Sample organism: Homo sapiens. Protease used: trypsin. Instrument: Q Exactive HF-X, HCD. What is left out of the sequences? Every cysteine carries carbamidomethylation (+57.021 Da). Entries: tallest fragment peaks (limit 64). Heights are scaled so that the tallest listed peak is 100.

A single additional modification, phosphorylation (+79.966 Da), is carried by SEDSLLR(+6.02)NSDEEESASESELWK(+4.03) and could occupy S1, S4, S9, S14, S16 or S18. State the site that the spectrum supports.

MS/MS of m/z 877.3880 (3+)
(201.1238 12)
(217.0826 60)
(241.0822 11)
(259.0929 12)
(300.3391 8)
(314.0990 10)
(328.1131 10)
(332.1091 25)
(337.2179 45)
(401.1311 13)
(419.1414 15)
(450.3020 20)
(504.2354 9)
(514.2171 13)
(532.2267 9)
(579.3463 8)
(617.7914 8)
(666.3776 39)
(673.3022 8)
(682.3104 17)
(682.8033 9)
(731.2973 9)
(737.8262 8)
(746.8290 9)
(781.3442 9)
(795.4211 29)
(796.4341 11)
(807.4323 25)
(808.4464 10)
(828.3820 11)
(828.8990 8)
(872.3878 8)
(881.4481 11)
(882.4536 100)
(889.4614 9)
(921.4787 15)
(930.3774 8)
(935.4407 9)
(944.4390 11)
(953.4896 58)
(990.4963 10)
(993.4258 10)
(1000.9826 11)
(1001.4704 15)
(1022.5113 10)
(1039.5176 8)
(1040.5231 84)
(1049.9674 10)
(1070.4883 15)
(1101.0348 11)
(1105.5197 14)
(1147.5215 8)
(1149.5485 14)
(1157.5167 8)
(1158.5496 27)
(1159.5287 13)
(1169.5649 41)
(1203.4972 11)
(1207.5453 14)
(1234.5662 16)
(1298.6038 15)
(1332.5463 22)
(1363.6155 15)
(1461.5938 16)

So it is S9: SEDSLLR(+6.02)NS(+79.97)DEEESASESELWK(+4.03). The signal assigned to b4 at 419.1414, b7 at 807.4323 and b8 at 921.4787 is compatible with S9 and not with S4. When tested against y9 at 1040.5231, y10 at 1169.5649 and b11 at 1332.5463, the placement at S9 holds and the placement at S14 does not. Supporting ion data: y7 at 882.4536, y8 at 953.4896 and y9 at 1040.5231. Fit: S9, not S16.

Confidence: 99%
Explained peaks: 201.1238 -> int(SL), 217.0826 -> b2, 241.0822 -> int(EE-H2O), 259.0929 -> int(EE), 314.0990 -> b3-H2O, 332.1091 -> b3, 337.2179 -> y2, 401.1311 -> b4-H2O, 419.1414 -> b4, 450.3020 -> y3, 504.2354 -> a5, 514.2171 -> b5-H2O, 532.2267 -> b5, 579.3463 -> y4, 617.7914 -> b11-H3PO4++, 666.3776 -> y5, 682.3104 -> b12-H3PO4++, 731.2973 -> b12++, 746.8290 -> b13-H3PO4++, 795.4211 -> y6, 807.4323 -> b7, 882.4536 -> y7, 921.4787 -> b8, 944.4390 -> y16-H3PO4++, 953.4896 -> y8, 990.4963 -> b9-H3PO4, 993.4258 -> y16++, 1000.9826 -> y17-H3PO4++, 1022.5113 -> y9-H2O, 1040.5231 -> y9, 1049.9674 -> y17++, 1101.0348 -> y19-H3PO4++, 1105.5197 -> b10-H3PO4, 1158.5496 -> y20-H3PO4++, 1169.5649 -> y10, 1203.4972 -> b10, 1207.5453 -> y20++, 1234.5662 -> b11-H3PO4, 1298.6038 -> y11, 1332.5463 -> b11, 1363.6155 -> b12-H3PO4, 1461.5938 -> b12